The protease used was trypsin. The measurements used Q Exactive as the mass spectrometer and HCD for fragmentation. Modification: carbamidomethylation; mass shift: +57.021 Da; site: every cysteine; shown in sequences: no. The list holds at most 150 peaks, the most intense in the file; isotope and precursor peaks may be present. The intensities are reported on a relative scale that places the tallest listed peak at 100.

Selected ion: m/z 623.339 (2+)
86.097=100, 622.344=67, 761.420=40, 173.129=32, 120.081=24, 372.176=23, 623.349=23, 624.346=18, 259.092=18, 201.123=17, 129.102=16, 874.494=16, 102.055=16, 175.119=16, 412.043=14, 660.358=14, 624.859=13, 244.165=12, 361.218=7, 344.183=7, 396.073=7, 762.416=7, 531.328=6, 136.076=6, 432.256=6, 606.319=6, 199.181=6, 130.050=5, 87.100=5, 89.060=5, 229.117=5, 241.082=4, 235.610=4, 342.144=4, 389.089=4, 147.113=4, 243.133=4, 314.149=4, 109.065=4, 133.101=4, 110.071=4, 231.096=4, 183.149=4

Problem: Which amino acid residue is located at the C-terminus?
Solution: Arginine (R).

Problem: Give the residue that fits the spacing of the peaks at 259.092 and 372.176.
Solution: Peak-to-peak difference 113.084; matches leucine or isoleucine (L/I), residue mass 113.084.

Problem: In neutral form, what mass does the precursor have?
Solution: Evaluating 2 × (m/z − 1.00728) gives 1244.663 Da.

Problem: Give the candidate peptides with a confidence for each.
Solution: (fo)-TELLTEVASVR (85%)

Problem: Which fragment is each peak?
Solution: 86.097 imm. L/I | 87.100 imm. L/I isotope | 102.055 a1 | 130.050 b1 | 175.119 y1 | 201.123 internal-EV-CO | 229.117 internal-EV | 231.096 a2 | 241.082 b2-H2O | 243.133 internal-EL | 259.092 b2 | 344.183 a3 | 361.218 y3 | 372.176 b3 | 432.256 y4 | 531.328 y5 | 660.358 y6 | 761.420 y7 | 762.416 y7 isotope | 874.494 y8

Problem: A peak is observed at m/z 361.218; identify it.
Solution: The peak at m/z 361.218 belongs to y3, i.e. the last 3 residues (SVR), charge 1+.